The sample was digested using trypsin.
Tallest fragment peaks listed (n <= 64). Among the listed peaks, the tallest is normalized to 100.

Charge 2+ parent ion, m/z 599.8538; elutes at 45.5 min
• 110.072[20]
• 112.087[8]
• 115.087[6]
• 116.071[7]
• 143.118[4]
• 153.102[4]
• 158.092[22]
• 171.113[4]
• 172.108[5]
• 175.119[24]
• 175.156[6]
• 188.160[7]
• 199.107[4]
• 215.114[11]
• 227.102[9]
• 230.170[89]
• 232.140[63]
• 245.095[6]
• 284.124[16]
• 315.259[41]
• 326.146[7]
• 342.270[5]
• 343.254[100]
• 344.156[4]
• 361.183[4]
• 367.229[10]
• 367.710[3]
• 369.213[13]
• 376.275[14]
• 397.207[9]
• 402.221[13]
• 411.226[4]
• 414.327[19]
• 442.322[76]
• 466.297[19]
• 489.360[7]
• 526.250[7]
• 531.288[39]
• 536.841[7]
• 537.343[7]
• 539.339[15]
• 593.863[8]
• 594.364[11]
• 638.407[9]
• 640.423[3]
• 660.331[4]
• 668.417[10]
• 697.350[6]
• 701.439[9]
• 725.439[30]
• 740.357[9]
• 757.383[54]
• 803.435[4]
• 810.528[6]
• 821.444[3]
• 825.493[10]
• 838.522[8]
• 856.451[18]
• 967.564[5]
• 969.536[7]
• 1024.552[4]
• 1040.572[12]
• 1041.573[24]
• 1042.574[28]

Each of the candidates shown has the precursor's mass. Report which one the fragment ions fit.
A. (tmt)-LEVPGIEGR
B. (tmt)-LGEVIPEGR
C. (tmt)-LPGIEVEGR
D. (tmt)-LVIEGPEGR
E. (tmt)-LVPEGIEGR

Option E. Looking at matched b and y ions, we get 10 for A, 7 for B, 7 for C, 9 for D and 13 for E.

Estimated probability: 0.99
Annotation:
112.087: Imm-R-NH3
143.118: GI-CO internal
158.092: y1-NH3
171.113: GI internal
175.119: y1
199.107: PE-CO internal
215.114: y2-NH3
227.102: PE internal
230.170: whole tag
232.140: y2
284.124: PEG internal
315.259: a1
343.254: b1
344.156: y3-NH3
361.183: y3
397.207: PEGI internal
414.327: a2
442.322: b2
526.250: PEGIE internal
531.288: y5
640.423: a4
660.331: y6
668.417: b4
725.439: b5
740.357: y7-NH3
757.383: y7
810.528: a6
838.522: b6
856.451: y8
967.564: b7